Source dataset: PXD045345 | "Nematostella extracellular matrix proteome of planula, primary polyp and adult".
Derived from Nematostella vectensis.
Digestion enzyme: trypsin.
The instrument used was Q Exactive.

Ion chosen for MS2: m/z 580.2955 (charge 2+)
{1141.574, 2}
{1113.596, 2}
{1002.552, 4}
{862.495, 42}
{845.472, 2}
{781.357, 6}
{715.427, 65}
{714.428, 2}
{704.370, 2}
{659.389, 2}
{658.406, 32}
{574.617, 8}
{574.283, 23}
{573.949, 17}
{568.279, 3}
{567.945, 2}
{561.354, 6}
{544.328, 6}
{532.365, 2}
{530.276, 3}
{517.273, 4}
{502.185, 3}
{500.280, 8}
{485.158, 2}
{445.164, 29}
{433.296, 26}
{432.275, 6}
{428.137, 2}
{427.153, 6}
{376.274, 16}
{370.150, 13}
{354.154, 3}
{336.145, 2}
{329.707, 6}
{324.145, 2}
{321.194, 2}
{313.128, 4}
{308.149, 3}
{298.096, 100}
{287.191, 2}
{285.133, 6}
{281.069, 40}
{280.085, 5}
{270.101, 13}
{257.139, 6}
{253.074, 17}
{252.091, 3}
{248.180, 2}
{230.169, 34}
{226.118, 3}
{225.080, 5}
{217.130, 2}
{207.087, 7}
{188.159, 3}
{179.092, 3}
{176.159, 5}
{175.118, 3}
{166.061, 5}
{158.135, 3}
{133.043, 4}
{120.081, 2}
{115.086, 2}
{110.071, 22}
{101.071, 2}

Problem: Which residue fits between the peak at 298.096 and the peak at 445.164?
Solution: Here the gap is 147.068, a match for phenylalanine (F) with its residue mass of 147.068.

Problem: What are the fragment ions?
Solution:
* 101.07 = imm. Q
* 110.07 = imm. H
* 120.08 = imm. F
* 133.04 = a_1
* 226.12 = int PQ
* 230.17 = cleaved tag
* 257.14 = int HF-CO
* 270.10 = a_2
* 280.09 = b_2-H2O
* 285.13 = int HF
* 298.10 = b_2
* 321.19 = y_4-NH3^2
* 329.71 = y_4^2
* 376.27 = y_1
* 427.15 = b_3-H2O
* 433.30 = y_2
* 445.16 = b_3
* 500.28 = y_7^2
* 502.19 = b_4
* 544.33 = y_3-NH3
* 561.35 = y_3
* 658.41 = y_4
* 715.43 = y_5
* 845.47 = y_6-NH3
* 862.50 = y_6

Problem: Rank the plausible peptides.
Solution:
#1 C(cam)HFGPQGK(tmt) (99%)

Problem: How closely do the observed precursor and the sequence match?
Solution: Expected m/z 580.2976; deviation -3.7 ppm.

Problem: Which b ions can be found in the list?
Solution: b2, b3 and b4.